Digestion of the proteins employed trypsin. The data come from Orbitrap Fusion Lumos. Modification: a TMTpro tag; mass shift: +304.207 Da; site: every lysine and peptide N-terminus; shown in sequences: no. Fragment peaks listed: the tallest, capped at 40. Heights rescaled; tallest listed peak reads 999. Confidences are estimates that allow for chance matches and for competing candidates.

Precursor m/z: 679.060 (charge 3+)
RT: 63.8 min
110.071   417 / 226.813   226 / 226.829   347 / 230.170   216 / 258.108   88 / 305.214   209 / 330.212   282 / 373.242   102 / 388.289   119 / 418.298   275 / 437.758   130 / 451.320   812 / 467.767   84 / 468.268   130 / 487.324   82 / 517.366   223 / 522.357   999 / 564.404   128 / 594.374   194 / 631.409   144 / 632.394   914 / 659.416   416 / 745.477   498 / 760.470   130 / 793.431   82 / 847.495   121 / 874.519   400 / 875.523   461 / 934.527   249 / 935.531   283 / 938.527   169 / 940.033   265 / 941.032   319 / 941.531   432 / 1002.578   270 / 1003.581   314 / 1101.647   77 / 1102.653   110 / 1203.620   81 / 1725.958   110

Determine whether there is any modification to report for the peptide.
No.

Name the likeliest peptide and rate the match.
1) LVDIEQVSSTHAK	99%

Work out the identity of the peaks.
imm H (110.071); int. EQ (258.108); cleaved tag (305.214); y3^2 (330.212); b1 (418.298); y1 (451.320); y6^2 (467.767); b2 (517.366); y2 (522.357); b3 (632.394); y3 (659.416); b4 (745.477); y4 (760.470); y5 (847.495); b5 (874.519); y6 (934.527); y6 iso1 (935.531); b6 (1002.578); b6 iso1 (1003.581); b7 (1101.647)

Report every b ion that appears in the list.
b1, b2, b3, b4, b5, b6 and b7.